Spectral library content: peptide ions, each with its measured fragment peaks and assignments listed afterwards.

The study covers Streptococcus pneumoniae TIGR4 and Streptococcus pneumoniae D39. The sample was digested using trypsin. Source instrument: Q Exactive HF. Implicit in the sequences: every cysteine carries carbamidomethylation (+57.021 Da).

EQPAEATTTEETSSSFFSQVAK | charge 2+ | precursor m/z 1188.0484
mz 169.0971 intensity 329 internal-PA
mz 201.0873 intensity 205 internal-AE
mz 218.1504 intensity 177 y(2)
mz 240.0967 intensity 181 b(2)-H2O
mz 258.1065 intensity 277 b(2)
mz 298.1414 intensity 999
mz 337.1494 intensity 240 b(3)-H2O
mz 369.1782 intensity 622 internal-PAEA
mz 370.1745 intensity 140
mz 408.1929 intensity 175 b(4)-H2O
mz 452.2165 intensity 243
mz 470.2125 intensity 129
mz 532.3010 intensity 415 y(5)
mz 571.2631 intensity 168
mz 679.3766 intensity 256 y(6)
mz 826.4428 intensity 160 y(7)
mz 913.4735 intensity 177 y(8)
mz 1000.4893 intensity 227 y(9)
mz 1023.4640 intensity 139
mz 1042.5028 intensity 146
mz 1087.5265 intensity 249 y(10)
mz 1088.5015 intensity 159
mz 1124.9911 intensity 202
mz 1317.6255 intensity 261 y(12)
mz 1334.5631 intensity 146
mz 1446.6703 intensity 267 y(13)
mz 1547.6904 intensity 374 y(14)
mz 1648.7461 intensity 289 y(15)
mz 1749.7887 intensity 283 y(16)
Assignment confidence: high, 99%

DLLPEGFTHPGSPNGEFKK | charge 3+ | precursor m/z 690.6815
mz 147.1116 intensity 46 y(1)
mz 183.1127 intensity 60
mz 199.1070 intensity 111 internal-PE-CO
mz 201.1232 intensity 999 a(2)
mz 227.1024 intensity 99 internal-PE
mz 229.1193 intensity 516 b(2)
mz 233.1664 intensity 47
mz 239.1147 intensity 40 internal-TH
mz 275.2075 intensity 78 y(2)
mz 276.1727 intensity 59 internal-FK
mz 284.1244 intensity 127 internal-PEG
mz 316.2010 intensity 66
mz 344.1953 intensity 68
mz 403.1978 intensity 77
mz 422.2724 intensity 56 y(3)
mz 431.1845 intensity 45
mz 481.2621 intensity 45
mz 514.2401 intensity 62
mz 573.5594 intensity 43
mz 639.2697 intensity 51
mz 641.3047 intensity 142 y(12)-NH3++
mz 651.2870 intensity 83
mz 654.2908 intensity 50
mz 669.3053 intensity 199
mz 670.3002 intensity 101
mz 751.8741 intensity 76 y(14)++
mz 792.3602 intensity 44
mz 816.3771 intensity 43 b(16)-NH3++
mz 819.4261 intensity 105 y(7)
mz 864.9270 intensity 148 y(16)++
mz 865.4069 intensity 70
mz 866.9442 intensity 52
mz 906.4504 intensity 62 y(8)
mz 914.4481 intensity 65
mz 963.4963 intensity 102 y(9)
mz 1042.5603 intensity 46
mz 1060.5460 intensity 611 y(10)
mz 1063.5793 intensity 55
mz 1298.6626 intensity 51 y(12)
mz 1307.5319 intensity 57
Assignment confidence: high, 99%

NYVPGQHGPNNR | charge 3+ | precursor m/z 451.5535
mz 101.0714 intensity 110 immonium Q
mz 110.0717 intensity 260 immonium H
mz 136.0756 intensity 539 immonium Y
mz 146.0596 intensity 156
mz 155.0810 intensity 73 internal-PG
mz 169.0968 intensity 67
mz 172.1071 intensity 82
mz 175.1187 intensity 107 y(1)
mz 191.0808 intensity 71
mz 212.1023 intensity 191 internal-PN
mz 233.0911 intensity 211
mz 235.1433 intensity 75
mz 250.1186 intensity 999 a(2)
mz 255.1447 intensity 74
mz 261.0883 intensity 60 b(2)-NH3
mz 278.1135 intensity 261 b(2)
mz 283.1398 intensity 288 internal-PGQ
mz 315.1350 intensity 135
mz 326.1588 intensity 120 y(9)+++
mz 347.6731 intensity 321 y(6)++
mz 351.1425 intensity 60
mz 360.1559 intensity 61 b(3)-NH3
mz 377.1789 intensity 148 b(3)
mz 392.2057 intensity 136
mz 402.6921 intensity 103
mz 403.1918 intensity 206 y(7)-NH3++
mz 420.2032 intensity 104
mz 422.6941 intensity 63
mz 440.2115 intensity 237 y(8)++
mz 477.2194 intensity 71 internal-PGQHG
mz 479.7328 intensity 118
mz 480.2257 intensity 136 y(9)-NH3++
mz 488.7376 intensity 737 y(9)++
mz 500.2568 intensity 342 y(4)
mz 538.2666 intensity 67 y(10)++
mz 540.2523 intensity 93 y(5)-NH3
mz 557.2789 intensity 946 y(5)
mz 694.3362 intensity 449 y(6)
mz 879.4107 intensity 168 y(8)
mz 880.4291 intensity 62
Assignment confidence: high, 99%

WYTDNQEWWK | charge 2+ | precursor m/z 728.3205
mz 129.1020 intensity 61 y(1)-H2O
mz 130.0692 intensity 422
mz 132.0806 intensity 233
mz 136.0756 intensity 160 immonium Y
mz 144.0788 intensity 62
mz 147.1124 intensity 112 y(1)
mz 156.0808 intensity 177
mz 159.0915 intensity 999 immonium W
mz 160.0295 intensity 94
mz 170.0600 intensity 338
mz 179.0809 intensity 54
mz 187.0871 intensity 103
mz 214.0969 intensity 61
mz 243.1086 intensity 92
mz 248.1044 intensity 90
mz 250.1222 intensity 181
mz 258.1090 intensity 63
mz 260.1055 intensity 242
mz 277.1315 intensity 140
mz 305.1296 intensity 480
mz 322.1547 intensity 486 a(2)
mz 333.1790 intensity 310
mz 334.1960 intensity 57
mz 345.1705 intensity 76
mz 350.1510 intensity 59 b(2)
mz 372.1513 intensity 92 internal-NQE
mz 373.1623 intensity 75
mz 459.1812 intensity 57 internal-TDNQ
mz 487.1756 intensity 77 internal-DNQE
mz 519.2727 intensity 233 y(3)
mz 571.1987 intensity 58
mz 588.2166 intensity 118
mz 630.2999 intensity 49 y(4)-H2O
mz 648.3020 intensity 65 y(4)
mz 774.3027 intensity 58
mz 890.4084 intensity 93 y(6)
mz 1005.4076 intensity 52
mz 1106.5029 intensity 169 y(8)
mz 1107.4760 intensity 87
mz 1269.5314 intensity 55 y(9)
Assignment confidence: high, 99%